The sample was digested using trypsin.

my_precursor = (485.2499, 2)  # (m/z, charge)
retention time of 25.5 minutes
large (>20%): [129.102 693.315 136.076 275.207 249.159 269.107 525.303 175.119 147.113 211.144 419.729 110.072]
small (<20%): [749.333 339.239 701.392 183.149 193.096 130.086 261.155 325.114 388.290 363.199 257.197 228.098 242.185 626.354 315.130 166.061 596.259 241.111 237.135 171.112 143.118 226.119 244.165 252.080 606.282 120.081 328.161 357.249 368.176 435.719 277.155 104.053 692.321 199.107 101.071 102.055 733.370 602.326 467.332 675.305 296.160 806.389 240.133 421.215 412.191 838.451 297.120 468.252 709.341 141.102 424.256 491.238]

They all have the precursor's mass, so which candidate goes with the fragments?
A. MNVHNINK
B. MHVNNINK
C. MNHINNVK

Answer: B
Matching b and y ions: 7 for A, 11 for B and 4 for C.

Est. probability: 99%
Identified fragments:
mz,ion
147.113,y1
261.155,y2
602.326,y5
701.392,y6
838.451,y7
419.729,y7++
269.107,b2
368.176,b3
596.259,b5
709.341,b6
412.191,b7++
129.102,y1-H2O
130.086,y1-NH3
692.321,b6-NH3
241.111,a2
328.161,internal-VNN
104.053,M immonium
110.072,H immonium